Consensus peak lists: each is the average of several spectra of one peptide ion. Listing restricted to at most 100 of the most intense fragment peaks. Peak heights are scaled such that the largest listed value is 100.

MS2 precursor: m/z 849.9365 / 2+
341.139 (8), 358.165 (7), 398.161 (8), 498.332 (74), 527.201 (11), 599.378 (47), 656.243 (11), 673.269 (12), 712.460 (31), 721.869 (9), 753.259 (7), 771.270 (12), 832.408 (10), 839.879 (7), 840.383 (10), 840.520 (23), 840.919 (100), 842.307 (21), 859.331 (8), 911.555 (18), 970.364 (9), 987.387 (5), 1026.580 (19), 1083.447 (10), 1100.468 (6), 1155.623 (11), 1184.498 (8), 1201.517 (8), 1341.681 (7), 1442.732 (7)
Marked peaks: 840.919 -> prec-H2O^2, 498.332 -> y4, 599.378 -> y5, 712.460 -> y6, 840.520 -> y7, 842.307 -> b8-NH3, 1026.580 -> y9, 911.555 -> y8, 673.269 -> b6, 771.270 -> b7-NH3, 527.201 -> b5-NH3, 1155.623 -> y10, 656.243 -> b6-NH3, 1083.447 -> b10-NH3, 721.869 -> y13^2, 970.364 -> b9-NH3, 1201.517 -> b11, 341.139 -> b3-NH3, 859.331 -> b8, 398.161 -> b4-NH3, 1184.498 -> b11-NH3, 1442.732 -> y13, 358.165 -> b3, 1341.681 -> y12, 1100.468 -> b10, 987.387 -> b9
Peptide: QQTGEEDAQLTPLLR (99%)
Monoisotopic mass: 1697.8584 Da
Intensity explained: 94%
Stretches of unproven order: G4-E5, P12-R15

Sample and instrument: Species: Zea mays. How were the ions fragmented? By CID.